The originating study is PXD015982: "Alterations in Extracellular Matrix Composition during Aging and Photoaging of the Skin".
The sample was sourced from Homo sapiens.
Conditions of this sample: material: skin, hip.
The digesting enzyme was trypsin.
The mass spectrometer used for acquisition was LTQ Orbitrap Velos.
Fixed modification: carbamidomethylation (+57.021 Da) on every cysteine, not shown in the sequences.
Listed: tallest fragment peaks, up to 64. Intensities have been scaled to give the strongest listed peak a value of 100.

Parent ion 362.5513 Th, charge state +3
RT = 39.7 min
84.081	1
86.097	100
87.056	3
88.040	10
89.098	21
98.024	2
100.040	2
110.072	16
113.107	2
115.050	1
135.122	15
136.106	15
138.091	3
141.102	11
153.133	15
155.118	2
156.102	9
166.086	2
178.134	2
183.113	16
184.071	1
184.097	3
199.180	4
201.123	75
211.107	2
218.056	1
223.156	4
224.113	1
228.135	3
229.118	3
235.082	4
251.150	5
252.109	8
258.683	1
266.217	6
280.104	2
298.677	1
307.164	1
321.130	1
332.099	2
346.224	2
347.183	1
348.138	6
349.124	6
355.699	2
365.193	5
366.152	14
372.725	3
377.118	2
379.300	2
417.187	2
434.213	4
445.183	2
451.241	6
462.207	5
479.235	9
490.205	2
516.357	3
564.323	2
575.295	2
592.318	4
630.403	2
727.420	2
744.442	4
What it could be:
1) DLLNNHILK[+6.0201] (confidence 0.99)
Calculated mass: 1084.6336 Da
Precursor mass error: -1.4 ppm
Explained intensity: 70%
Bond coverage: 7 of 8
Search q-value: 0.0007
From protein: Transforming growth factor-beta-induced protein ig-h3 (TGFBI, Q15582)
Protein positions: 305-313
Neutral mass: 1084.632 Da
Annotation:
153.13 y1 +K[+6.0201]
266.22 y2 +L
379.30 y3 +I
516.36 y4 +H
258.68 y4^2
630.40 y5 +N
744.44 y6 +N
372.73 y6^2
229.12 b2 +DL
135.12 y1-H2O
136.11 y1-NH3
727.42 y6-NH3
211.11 b2-H2O
88.04 a1
201.12 a2
223.16 HI-CO internal
224.11 NH-CO internal
228.14 LN internal
251.15 HI internal
252.11 NH internal
365.19 NHI internal
366.15 NNH internal
479.24 LNNH internal
86.10 imm. L/I
87.06 imm. N
110.07 imm. H